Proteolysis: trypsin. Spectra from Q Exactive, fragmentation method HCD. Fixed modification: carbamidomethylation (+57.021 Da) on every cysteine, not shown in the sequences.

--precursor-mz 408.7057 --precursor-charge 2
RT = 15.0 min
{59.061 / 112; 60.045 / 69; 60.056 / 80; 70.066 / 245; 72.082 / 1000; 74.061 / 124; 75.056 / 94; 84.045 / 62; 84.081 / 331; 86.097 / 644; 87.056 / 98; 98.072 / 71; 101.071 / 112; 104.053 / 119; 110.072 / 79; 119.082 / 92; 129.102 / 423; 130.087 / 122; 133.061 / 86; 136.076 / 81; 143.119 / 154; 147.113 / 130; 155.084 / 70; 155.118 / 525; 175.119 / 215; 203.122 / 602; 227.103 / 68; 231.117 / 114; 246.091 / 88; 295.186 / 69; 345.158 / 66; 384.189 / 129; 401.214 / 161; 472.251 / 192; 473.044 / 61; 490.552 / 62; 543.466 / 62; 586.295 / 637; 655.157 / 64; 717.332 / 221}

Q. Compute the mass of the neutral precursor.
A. Mass (neutral) 815.397 Da, computed as (m/z − 1.00728) × 2.

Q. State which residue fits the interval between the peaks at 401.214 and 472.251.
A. A residue mass of 71.037, that of alanine (A), matches the observed gap of 71.037.

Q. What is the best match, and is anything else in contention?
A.
* VMNAPER, 0.99

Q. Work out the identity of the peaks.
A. imm P = 70.066, imm V = 72.082, imm E-H2O = 84.045, imm N = 87.056, imm M = 104.053, y1 = 175.119, a2 = 203.122, internal PE = 227.103, b2 = 231.117, internal MN = 246.091, b3 = 345.158, y3-NH3 = 384.189, y3 = 401.214, y4 = 472.251, y5 = 586.295, y6 = 717.332